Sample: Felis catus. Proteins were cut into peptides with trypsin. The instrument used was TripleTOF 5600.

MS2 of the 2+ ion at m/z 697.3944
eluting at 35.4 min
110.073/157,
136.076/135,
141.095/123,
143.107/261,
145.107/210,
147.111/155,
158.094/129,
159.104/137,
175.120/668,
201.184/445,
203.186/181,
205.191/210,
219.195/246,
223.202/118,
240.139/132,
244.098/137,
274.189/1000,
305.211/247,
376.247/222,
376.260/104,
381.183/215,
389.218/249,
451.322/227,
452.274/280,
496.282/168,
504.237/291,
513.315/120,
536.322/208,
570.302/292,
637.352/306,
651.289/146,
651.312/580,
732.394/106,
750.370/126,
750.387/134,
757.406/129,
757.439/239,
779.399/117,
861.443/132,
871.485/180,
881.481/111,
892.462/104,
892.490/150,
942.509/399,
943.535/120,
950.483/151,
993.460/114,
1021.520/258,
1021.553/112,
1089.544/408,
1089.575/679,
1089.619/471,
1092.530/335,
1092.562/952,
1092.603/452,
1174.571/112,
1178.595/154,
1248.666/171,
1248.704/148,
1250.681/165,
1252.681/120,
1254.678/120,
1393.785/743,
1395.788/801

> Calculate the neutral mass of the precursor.
1392.774 Da, the result of (m/z minus 1.00728) times 2.

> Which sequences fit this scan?
(+304.21)-FANPFPAAVR (confidence 99%)

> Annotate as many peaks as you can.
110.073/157 unassigned,
136.076/135 unassigned,
141.095/123 unassigned,
143.107/261 unassigned,
145.107/210 unassigned,
147.111/155 unassigned,
158.094/129 y1-NH3,
159.104/137 unassigned,
175.120/668 y1,
201.184/445 unassigned,
203.186/181 unassigned,
205.191/210 unassigned,
219.195/246 unassigned,
223.202/118 unassigned,
240.139/132 unassigned,
244.098/137 unassigned,
274.189/1000 y2,
305.211/247 intact tag,
376.247/222 unassigned,
376.260/104 unassigned,
381.183/215 unassigned,
389.218/249 unassigned,
451.322/227 unassigned,
452.274/280 b1,
496.282/168 y5-NH3,
504.237/291 unassigned,
513.315/120 y5,
536.322/208 unassigned,
570.302/292 unassigned,
637.352/306 b3,
651.289/146 unassigned,
651.312/580 unassigned,
732.394/106 unassigned,
750.370/126 unassigned,
750.387/134 unassigned,
757.406/129 unassigned,
757.439/239 y7,
779.399/117 unassigned,
861.443/132 unassigned,
871.485/180 y8,
881.481/111 b5,
892.462/104 unassigned,
892.490/150 unassigned,
942.509/399 y9,
943.535/120 unassigned,
950.483/151 unassigned,
993.460/114 unassigned,
1021.520/258 unassigned,
1021.553/112 unassigned,
1089.544/408 unassigned,
1089.575/679 unassigned,
1089.619/471 unassigned,
1092.530/335 unassigned,
1092.562/952 unassigned,
1092.603/452 unassigned,
1174.571/112 unassigned,
1178.595/154 unassigned,
1248.666/171 unassigned,
1248.704/148 unassigned,
1250.681/165 unassigned,
1252.681/120 unassigned,
1254.678/120 unassigned,
1393.785/743 precursor,
1395.788/801 unassigned

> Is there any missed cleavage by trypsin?
None were missed.

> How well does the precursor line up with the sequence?
The m/z should be 697.3983 in theory, so the error is -5.6 ppm.

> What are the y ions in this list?
y1, y2, y5, y7, y8 and y9.